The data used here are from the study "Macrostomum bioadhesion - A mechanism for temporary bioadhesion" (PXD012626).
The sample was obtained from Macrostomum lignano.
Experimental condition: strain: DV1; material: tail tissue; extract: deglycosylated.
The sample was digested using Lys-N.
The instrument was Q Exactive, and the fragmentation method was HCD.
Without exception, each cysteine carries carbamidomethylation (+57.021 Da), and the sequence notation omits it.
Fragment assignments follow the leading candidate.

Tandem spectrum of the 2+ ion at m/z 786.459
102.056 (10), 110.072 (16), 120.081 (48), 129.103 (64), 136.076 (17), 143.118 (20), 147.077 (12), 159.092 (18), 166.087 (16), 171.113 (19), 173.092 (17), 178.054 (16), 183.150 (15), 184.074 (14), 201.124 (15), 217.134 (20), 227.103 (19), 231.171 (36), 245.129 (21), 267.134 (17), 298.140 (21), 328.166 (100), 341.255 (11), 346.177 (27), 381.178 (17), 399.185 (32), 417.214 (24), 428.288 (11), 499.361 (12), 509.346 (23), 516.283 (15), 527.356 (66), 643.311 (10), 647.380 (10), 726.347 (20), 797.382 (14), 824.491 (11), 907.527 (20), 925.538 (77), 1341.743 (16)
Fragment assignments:
* 231.171 = y2 +VL
* 647.380 = y6
* 341.255 = b3 +KVL
* 428.288 = b4 +S
* 527.356 = b5 +V
* 824.491 = b8 +PEA
* 925.538 = b9 +T
* 1341.743 = b13
* 509.346 = b5-H2O
* 907.527 = b9-H2O
* 499.361 = a5
* 298.140 = int PEA
* 328.166 = int TPF-H2O
* 346.177 = int TPF
* 417.214 = int ATPF
* 516.283 = int PFTAV
* 643.311 = int PEATPF
* 102.056 = E immonium
* 120.081 = F immonium
Best hit: KVLSVPEATPFTAVL [0.90]
Formula: C74H122N16O21
Explained intensity: 57%
Cleavages seen: 6 of 14
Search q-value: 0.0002
Precursor neutral mass: 1570.903 Da
Order not shown by the fragments: K1-L3, P6-A8, P10-A13, V14-L15